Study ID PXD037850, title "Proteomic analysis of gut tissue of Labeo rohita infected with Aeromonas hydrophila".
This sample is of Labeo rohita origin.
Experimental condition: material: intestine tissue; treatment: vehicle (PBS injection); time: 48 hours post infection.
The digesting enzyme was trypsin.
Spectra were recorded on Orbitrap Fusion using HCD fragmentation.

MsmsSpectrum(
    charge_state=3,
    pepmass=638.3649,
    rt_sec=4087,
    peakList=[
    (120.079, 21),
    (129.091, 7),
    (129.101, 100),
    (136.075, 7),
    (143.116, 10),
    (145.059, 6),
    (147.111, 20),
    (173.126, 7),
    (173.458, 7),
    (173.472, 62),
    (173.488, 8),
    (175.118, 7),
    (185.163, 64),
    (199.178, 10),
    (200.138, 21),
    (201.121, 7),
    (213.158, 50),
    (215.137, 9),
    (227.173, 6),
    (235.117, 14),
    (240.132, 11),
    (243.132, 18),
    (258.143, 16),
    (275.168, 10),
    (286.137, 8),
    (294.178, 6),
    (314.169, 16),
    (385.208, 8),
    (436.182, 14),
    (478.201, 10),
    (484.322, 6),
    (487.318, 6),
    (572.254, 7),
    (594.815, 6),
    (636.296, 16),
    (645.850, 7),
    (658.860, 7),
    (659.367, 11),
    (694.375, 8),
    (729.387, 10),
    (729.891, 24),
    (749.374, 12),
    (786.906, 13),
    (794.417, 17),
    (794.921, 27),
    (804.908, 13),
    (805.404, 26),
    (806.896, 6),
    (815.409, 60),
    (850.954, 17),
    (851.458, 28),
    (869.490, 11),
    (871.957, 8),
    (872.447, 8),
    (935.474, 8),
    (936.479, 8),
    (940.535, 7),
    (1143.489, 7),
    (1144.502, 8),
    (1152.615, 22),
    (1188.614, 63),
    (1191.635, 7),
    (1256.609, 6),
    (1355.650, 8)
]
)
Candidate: VLIEAAKPGVSVLSLC(+57.02)EK
Conf.: 0.99
Mods: carbamidomethylation on C16
Calculated mass: 1912.0703 Da
Mass error: +1.3 ppm
Share of listed intensity explained: 51%
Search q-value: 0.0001
Precursor neutral mass: 1912.073 Da
Order taken from the database: V1-L2, P8-V10, S11-V12, S14-L15, C16-E17
Peak labels: 129.101 [y1-H2O] | 147.111 [y1] | 185.163 [a2] | 213.158 [b2] | 258.143 [y2-H2O] | 314.169 [int(IEA)] | 385.208 [int(IEAA)] | 436.182 [y3] | 594.815 [y11²⁺] | 636.296 [y5] | 658.860 [y12²⁺] | 659.367 [y12²⁺ isotope] | 694.375 [y13²⁺] | 729.891 [y14²⁺] | 749.374 [y6] | 794.417 [y15²⁺] | 794.921 [y15²⁺ isotope] | 850.954 [y16²⁺] | 851.458 [y16²⁺ isotope] | 935.474 [y8] | 936.479 [y8 isotope] | 1188.614 [y11]
Another precursor seems to contribute: DGLGDAPHPDAPGLDLVQK (3+), giving 275.168 [y2] | 286.137 [b3] | 487.318 [y4] | 940.535 [y9] | 1143.489 [b12] | 1152.615 [y11]